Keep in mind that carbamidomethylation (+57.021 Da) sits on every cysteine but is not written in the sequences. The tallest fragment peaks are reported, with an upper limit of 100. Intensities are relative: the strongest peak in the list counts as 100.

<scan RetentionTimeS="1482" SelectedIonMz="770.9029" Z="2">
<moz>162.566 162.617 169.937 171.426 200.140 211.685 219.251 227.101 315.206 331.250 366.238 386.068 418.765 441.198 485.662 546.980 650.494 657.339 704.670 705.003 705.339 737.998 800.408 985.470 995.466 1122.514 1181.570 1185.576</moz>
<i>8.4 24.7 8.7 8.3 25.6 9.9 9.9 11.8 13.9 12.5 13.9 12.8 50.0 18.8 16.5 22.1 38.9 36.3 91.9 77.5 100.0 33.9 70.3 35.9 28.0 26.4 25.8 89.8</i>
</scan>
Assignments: {"a2": 200.140, "int PEVD": 441.198, "y12^2": 657.339, "y7": 800.408, "b11": 1181.570, "y11": 1185.576}
Candidates: {"NLKAENAPEVDVNK": 0.90}
Mods: none | Monoisotopic mass: 1539.7893 Da | Bond coverage: 4 of 13 | From protein: Glycine--tRNA ligase (LOC113066293, A0A6P6MDB1) | Location: 91-104 | Neutral mass: 1539.791 Da

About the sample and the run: Source organism: Carassius carassius. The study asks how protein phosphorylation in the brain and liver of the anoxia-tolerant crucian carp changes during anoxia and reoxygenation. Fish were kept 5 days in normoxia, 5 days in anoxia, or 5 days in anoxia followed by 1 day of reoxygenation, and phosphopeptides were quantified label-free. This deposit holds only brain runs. The sample: material: brain; extract: phosphopeptides (TiO2 enrichment). Protein digestion was performed with trypsin. Instrument | Q Exactive.